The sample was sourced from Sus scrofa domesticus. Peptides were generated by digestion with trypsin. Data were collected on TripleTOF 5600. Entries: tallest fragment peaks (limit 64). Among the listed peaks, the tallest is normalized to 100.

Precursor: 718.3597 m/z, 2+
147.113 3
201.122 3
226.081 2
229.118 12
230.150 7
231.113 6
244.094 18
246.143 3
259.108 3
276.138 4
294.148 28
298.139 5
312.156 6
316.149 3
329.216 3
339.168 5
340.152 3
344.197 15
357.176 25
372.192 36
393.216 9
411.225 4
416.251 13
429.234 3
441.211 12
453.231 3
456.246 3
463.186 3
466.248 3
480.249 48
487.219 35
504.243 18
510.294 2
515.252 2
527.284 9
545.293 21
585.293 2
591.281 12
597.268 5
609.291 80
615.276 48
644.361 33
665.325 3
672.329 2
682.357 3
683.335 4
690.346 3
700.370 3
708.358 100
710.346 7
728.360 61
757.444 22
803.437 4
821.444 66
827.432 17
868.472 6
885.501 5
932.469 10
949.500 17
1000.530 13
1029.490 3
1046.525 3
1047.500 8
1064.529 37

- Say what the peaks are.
  708.358 [y6]; 609.291 [y5]; 821.444 [y7]; 728.360 [b6]; 615.276 [b5]; 480.249 [y4]; 1064.529 [y9]; 372.192 [b3]; 487.219 [b4]; 644.361 [y6-CH4SO]; 294.148 [y2]; 357.176 [int IDQ]; 757.444 [y7-CH4SO]; 545.293 [y5-CH4SO]; 244.094 [int DQ]; 504.243 [int FIDQ]; 827.432 [b7]; 949.500 [y8]; 344.197 [a3]; 1000.530 [y9-CH4SO]; 416.251 [y4-CH4SO]; 591.281 [y5-H2O]; 229.118 [int ID]; 932.469 [y8-NH3]; 393.216 [y3]; 1047.500 [y9-NH3]; 710.346 [b6-H2O]; 230.150 [y2-CH4SO]; 231.113 [a2]; 885.501 [y8-CH4SO]; 597.268 [b5-H2O]; 298.139 [int VES-H2O]; 276.138 [y2-H2O]; 411.225 [y7^2]; 803.437 [y7-H2O]; 690.346 [y6-H2O]; 316.149 [int VES]; 463.186 [int ESVM(ox)]; 700.370 [a6]; 456.246 [int DQLV]; 201.122 [int ID-CO]; 259.108 [b2]; 147.113 [y1]; 329.216 [y3-CH4SO]; 1046.525 [y9-H2O]; 429.234 [int LVES]; 466.248 [y8-H2O^2]

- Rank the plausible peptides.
  (pyro)-QFIDQLVESVM(ox)K [99%]

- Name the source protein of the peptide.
  A-kinase anchoring protein 4 (AKAP4, A0A286ZWH7), residues 702 to 713.

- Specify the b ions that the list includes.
  b2, b3, b4, b5, b6 and b7.